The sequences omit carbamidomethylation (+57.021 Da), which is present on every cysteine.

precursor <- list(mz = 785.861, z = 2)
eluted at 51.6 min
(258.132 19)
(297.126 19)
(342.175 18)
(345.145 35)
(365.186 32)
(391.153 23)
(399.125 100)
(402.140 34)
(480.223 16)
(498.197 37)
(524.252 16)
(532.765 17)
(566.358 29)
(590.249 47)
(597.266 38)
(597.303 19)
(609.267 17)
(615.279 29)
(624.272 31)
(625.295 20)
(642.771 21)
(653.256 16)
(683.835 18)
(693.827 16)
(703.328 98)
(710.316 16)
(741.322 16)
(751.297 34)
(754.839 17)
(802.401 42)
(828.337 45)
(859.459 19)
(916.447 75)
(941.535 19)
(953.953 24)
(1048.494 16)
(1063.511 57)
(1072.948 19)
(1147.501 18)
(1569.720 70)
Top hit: N[+0.9840]ATGYFNVLNDEGR (0.80) / NATGYFNVLNDEGR selected as M+1 (0.05)
From protein: NADH dehydrogenase [ubiquinone] 1 alpha subcomplex assembly factor 3 (CHLRE_12g496800v5, A0A2K3D3H9)
Location: 92-105
Fragment annotation for the first candidate:
| m/z | ion |
|---|---|
| 345.145 | b4 |
| 590.249 | y5 |
| 703.328 | y6 |
| 751.297 | b7-H2O |
| 802.401 | y7 |
| 916.447 | y8 |
| 1063.511 | y9 |

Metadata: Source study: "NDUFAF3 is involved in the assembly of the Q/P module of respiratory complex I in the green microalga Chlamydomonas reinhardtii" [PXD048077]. The sample material stems from Chlamydomonas reinhardtii. Recorded for this sample: material: purified mitochondria; extract: immunoprecipitation eluate. The protease here was trypsin. The experiment used Q Exactive as its mass spectrometer.